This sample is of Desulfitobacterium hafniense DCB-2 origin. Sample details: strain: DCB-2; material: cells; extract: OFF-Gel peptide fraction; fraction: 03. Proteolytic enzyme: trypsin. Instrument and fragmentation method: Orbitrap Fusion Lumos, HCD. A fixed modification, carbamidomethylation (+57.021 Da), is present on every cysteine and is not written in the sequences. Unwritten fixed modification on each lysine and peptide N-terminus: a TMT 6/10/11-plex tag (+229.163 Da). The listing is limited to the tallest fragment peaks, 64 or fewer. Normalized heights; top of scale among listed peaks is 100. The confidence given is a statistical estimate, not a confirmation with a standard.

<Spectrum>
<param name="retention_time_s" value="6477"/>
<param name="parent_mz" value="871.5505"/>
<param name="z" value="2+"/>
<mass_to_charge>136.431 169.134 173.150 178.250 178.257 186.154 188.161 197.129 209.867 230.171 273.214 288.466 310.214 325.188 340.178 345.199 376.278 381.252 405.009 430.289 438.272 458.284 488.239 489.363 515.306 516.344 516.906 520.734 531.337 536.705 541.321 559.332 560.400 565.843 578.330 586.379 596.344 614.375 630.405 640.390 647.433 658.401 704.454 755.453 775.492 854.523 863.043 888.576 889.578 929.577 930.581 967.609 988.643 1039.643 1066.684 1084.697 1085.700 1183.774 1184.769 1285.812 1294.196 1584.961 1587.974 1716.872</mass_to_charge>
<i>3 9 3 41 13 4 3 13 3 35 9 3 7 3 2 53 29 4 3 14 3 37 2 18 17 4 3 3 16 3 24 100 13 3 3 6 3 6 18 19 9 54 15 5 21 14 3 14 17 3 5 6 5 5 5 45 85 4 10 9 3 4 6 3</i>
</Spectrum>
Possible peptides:
* DLTVPVLAGSALK: 99%
Mods: only the fixed ones
Chemical formula: C74[13C]8H142N16[15N]2O22
Theoretical neutral mass: 1741.0755 Da
Observed mass: 1741.086 Da
Fragment ions:
| m/z | ion |
|---|---|
| 559.332 | b3 |
| 658.401 | b4 |
| 345.199 | b1 |
| 1084.697 | y9 |
| 458.284 | b2 |
| 230.171 | cleaved tag |
| 376.278 | y1 |
| 541.321 | b3-H2O |
| 775.492 | y6 |
| 640.390 | b4-H2O |
| 630.405 | y4-NH3 |
| 489.363 | y2 |
| 531.337 | a3 |
| 704.454 | y5 |
| 430.289 | a2 |
| 854.523 | b6 |
| 888.576 | y7 |
| 197.129 | int VP |
| 560.400 | y3 |
| 169.134 | int VP-CO |
| 647.433 | y4 |
| 310.214 | int PVL |
| 967.609 | b7 |
| 1066.684 | y9-H2O |
| 755.453 | b5 |
| 1183.774 | y10 |
| 381.252 | int PVLA |
| 863.043 | prec-NH3++ |
| 438.272 | int PVLAG |